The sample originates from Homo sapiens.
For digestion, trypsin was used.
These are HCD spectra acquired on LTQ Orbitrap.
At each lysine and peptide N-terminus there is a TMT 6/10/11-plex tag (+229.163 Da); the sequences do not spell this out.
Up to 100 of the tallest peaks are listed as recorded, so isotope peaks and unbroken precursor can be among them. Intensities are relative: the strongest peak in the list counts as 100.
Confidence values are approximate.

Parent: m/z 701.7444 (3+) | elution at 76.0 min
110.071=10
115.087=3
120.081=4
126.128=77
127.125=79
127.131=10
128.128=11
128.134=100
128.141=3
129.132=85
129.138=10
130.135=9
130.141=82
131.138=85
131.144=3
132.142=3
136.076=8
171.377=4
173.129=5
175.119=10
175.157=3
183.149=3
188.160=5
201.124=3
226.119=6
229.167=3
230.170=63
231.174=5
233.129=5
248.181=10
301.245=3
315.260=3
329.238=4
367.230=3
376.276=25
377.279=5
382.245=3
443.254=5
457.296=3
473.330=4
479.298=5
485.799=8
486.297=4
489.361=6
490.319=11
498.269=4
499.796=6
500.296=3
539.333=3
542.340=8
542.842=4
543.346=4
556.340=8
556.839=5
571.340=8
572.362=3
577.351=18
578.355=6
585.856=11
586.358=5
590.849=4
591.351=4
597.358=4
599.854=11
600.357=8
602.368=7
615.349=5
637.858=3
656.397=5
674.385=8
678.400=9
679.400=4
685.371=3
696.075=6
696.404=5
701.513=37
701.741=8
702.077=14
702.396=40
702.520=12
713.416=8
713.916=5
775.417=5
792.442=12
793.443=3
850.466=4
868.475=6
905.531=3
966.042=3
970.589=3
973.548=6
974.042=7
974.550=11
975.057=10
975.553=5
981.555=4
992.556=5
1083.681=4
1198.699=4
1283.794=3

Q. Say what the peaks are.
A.
376.276	y1
490.319	y2
577.351	y3
678.400	y4
792.442	y5
905.531	y6
992.556	y7
329.238	b1
443.254	b6^2
499.796	b7^2
556.340	b8^2
1198.699	b9
599.854	b9^2
656.397	b10^2
713.416	b11^2
775.417	y5-NH3
974.550	y7-H2O
597.358	b3-NH3
868.475	b6-NH3
981.555	b7-NH3
590.849	b9-H2O^2
301.245	a1
696.075	precursor-NH3^3
701.741	precursor^3
230.170	tag ion
126.128	reporter
127.125	reporter
127.131	reporter
128.128	reporter
128.134	reporter
128.141	reporter
129.132	reporter
129.138	reporter
130.135	reporter
130.141	reporter
131.138	reporter
131.144	reporter
132.142	reporter M+1
231.174	tag ion M+1
377.279	y1 M+1
500.296	b7^2 M+1
556.839	b8^2 M+1
578.355	y3 M+1
591.351	b9-H2O^2 M+1
600.357	b9^2 M+1
679.400	y4 M+1
696.404	precursor-NH3^3 M+1
702.077	precursor^3 M+1
713.916	b11^2 M+1
793.443	y5 M+1
975.553	y7-H2O M+1

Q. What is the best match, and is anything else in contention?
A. VERPSSLLSLNTSNK, probability 0.99

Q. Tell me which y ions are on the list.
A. y1, y2, y3, y4, y5, y6 and y7.

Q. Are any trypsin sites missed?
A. None present.

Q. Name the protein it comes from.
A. Unconventional myosin-IXa (MYO9A, B2RTY4), residues 1554 to 1568.